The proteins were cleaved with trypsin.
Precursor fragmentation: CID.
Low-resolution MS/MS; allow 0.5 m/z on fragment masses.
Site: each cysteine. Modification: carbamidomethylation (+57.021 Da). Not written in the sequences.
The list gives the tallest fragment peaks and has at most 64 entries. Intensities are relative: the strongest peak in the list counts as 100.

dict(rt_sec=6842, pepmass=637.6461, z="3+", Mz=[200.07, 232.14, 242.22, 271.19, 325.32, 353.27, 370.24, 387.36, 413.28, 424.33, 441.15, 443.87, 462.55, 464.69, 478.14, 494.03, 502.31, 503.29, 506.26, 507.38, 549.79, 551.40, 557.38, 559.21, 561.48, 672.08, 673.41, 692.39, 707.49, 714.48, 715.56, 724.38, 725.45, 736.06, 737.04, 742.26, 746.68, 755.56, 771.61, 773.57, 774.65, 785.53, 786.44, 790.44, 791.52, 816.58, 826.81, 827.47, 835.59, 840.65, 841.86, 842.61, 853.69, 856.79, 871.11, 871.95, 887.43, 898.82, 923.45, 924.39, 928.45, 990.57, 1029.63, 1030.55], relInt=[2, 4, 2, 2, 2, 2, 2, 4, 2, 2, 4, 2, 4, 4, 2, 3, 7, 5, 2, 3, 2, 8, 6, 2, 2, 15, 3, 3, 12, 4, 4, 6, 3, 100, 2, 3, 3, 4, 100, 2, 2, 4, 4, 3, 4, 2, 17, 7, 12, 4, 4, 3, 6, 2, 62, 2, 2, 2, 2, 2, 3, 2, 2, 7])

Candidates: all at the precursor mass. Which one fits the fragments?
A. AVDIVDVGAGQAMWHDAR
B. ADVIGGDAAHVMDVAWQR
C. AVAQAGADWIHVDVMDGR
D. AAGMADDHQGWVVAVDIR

It's C: AVAQAGADWIHVDVMDGR. For the b and y ions, the match counts are 5 for A, 4 for B, 16 for C and 9 for D.

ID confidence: 0.99
Ions assigned: 232.14 [y2], 242.22 [b3], 370.24 [b4], 441.15 [b5], 551.40 [b7-H2O or y15-H2O³⁺], 672.08 [y11²⁺], 692.39 [y6], 707.49 [y12²⁺], 736.06 [y13²⁺], 771.61 [y14²⁺], 791.52 [y7], 826.81 [y15-H2O²⁺ or y15-NH3²⁺], 835.59 [y15²⁺], 871.11 [y16²⁺], 928.45 [y8]